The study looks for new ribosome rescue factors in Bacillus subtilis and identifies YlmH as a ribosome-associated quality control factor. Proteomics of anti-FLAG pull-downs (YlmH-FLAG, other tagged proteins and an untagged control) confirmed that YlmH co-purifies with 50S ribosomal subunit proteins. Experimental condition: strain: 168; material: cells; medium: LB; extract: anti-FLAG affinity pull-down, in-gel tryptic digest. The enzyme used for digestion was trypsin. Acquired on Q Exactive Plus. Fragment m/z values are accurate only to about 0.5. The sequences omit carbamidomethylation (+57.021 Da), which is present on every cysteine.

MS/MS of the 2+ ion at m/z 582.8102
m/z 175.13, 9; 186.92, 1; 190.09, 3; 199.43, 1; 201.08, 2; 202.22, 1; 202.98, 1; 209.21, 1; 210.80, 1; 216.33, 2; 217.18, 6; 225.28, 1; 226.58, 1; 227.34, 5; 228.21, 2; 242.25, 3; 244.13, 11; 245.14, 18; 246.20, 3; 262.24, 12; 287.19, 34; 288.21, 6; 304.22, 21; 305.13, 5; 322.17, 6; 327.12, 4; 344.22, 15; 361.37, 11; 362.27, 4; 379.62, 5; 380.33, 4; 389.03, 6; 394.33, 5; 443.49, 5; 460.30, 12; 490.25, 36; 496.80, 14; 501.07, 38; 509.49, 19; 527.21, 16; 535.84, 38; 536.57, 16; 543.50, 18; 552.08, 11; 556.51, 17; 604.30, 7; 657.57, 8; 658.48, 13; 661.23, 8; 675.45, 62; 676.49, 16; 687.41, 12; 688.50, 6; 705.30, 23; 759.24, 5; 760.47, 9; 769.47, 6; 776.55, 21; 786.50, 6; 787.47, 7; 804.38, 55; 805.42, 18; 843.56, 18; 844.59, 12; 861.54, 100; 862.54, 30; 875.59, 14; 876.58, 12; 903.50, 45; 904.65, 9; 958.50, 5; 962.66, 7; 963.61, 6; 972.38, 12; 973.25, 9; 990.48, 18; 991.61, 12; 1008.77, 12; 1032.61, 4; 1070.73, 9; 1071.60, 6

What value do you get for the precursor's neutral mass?
Subtract 1.00728 from the m/z and multiply the result by 2: 1163.606 Da.

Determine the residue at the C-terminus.
Arginine (R).

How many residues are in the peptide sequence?
Its length is 10 residues.

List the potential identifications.
1) FRGENTVVSR - 99%

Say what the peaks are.
y1 175.13, y2-18 244.13, y2-17 245.14, y2 262.24, b2-17 287.19, b2 304.22, b3-17 or y3-17 344.22, y3 or b3 361.37, y4 460.30, b4 490.25, y9^2 509.49, b5 604.30, y6 675.45, y6 isotope 676.49, b6-18 687.41, b6-18 isotope 688.50, b6 705.30, y7 804.38, y7 isotope 805.42, y8 861.54, y8 isotope 862.54, b8 903.50, b8 isotope 904.65, b9 990.48, b9 isotope 991.61